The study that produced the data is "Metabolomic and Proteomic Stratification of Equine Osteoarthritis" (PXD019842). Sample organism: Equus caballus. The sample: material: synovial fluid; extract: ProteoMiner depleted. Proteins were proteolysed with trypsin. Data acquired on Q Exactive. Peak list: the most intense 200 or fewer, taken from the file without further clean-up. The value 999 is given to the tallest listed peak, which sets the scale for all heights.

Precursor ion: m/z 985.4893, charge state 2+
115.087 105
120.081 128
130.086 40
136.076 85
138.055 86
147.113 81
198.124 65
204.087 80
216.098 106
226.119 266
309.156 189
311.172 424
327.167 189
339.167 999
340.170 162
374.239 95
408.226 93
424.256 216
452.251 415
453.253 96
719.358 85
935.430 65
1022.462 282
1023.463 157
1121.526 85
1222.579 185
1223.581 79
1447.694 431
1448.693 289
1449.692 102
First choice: (pyro)-QNLLAPQTVSSEETDNLK
ID confidence: confident, 99%
Elemental formula: C83H136N22O33
Precursor mass error: +0.0 ppm
Intensity explained: 88%
Backbone bonds with an ion: 10 of 17
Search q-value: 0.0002
From protein: Secreted phosphoprotein 1 (SPP1, F7AYC1)
Organism: Equus caballus
Assignments:
339.167	b3
1447.694	y13
311.172	a3
452.251	b4
1448.693	y13+i
1022.462	y9
226.119	internal PQ
424.256	a4
327.167	internal PQT
309.156	internal PQT-18
1222.579	y11
340.170	b3+i
1023.463	y9+i
1449.692	y13+2i
453.253	b4+i
374.239	y3
719.358	y6
1121.526	y10
147.113	y1
1223.581	y11+i
935.430	y8
198.124	internal PQ-28
130.086	y1-17